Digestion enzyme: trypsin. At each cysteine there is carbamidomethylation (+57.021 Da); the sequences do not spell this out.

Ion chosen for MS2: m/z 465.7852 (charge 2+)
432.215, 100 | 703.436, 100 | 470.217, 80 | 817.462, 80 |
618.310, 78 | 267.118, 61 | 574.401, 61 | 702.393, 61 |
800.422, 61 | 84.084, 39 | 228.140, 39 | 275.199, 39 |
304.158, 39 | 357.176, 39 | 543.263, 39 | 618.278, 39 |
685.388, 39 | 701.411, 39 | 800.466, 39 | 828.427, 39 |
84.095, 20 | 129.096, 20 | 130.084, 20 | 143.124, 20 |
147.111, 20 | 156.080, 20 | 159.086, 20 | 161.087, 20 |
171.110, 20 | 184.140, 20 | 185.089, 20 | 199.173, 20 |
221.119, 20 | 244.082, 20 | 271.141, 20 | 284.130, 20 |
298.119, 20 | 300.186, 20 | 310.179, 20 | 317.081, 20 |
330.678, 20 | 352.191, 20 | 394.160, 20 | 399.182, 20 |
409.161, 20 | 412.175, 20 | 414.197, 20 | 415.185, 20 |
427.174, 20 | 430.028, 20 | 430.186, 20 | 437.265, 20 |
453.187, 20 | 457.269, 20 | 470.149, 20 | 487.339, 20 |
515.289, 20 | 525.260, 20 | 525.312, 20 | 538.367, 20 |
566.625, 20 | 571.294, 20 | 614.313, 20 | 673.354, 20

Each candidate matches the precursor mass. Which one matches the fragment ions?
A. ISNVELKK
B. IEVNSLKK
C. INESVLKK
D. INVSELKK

It is C, INESVLKK. Series b and y, matched ions: 4 for A, 4 for B, 8 for C and 6 for D.

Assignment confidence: 99%
Assignments: 130.084 [y1-17], 147.111 [y1], 228.140 [b2], 275.199 [y2], 300.186 [SVL internal], 357.176 [b3], 427.174 [b4-17], 430.186 [NESV internal], 457.269 [prec-17(2+)], 487.339 [y4], 525.260 [b5-18], 543.263 [b5], 574.401 [y5], 703.436 [y6], 800.466 [y7-17], 817.462 [y7]